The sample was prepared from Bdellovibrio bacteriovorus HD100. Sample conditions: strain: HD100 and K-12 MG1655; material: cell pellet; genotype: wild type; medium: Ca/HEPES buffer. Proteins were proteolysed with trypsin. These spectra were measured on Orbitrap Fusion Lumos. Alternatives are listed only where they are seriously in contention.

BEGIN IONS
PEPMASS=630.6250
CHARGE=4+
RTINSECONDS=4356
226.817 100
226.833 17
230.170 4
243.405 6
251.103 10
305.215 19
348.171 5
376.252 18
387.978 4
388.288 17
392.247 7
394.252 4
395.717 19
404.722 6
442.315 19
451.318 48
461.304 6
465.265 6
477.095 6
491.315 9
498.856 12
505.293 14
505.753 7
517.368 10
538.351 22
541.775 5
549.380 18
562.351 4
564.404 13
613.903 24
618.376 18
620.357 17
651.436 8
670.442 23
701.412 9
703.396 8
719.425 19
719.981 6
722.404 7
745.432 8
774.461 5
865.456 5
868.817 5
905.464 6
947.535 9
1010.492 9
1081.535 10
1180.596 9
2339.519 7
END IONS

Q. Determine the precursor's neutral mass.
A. 2518.471 Da, where the mass equals 4 times (m/z − 1.00728).

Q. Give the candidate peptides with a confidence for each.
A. [+304.2071]-SVETSSDAVIETLK[+304.2071]K[+304.2071] (0.99)

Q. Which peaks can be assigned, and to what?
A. 451.318 -> y(1) | 442.315 -> y(2)^2 | 498.856 -> y(3)^2 | 549.380 -> y(4)^2 | 613.903 -> y(5)^2 | 670.442 -> y(6)^2 | 719.981 -> y(7)^2 | 392.247 -> b(1) | 491.315 -> b(2) | 620.357 -> b(3) | 1010.492 -> b(7) | 1081.535 -> b(8) | 1180.596 -> b(9) | 703.396 -> b(4)-H2O | 305.215 -> cleaved tag
Likely co-fragmented peptide: [+304.2071]-AEITLDYQLK[+304.2071]S, 3+, precursor 630.37. Ions: 505.293 -> b(2) | 538.351 -> y(2) | 618.376 -> b(3) | 651.436 -> y(3) | 719.425 -> b(4) | 947.535 -> b(6)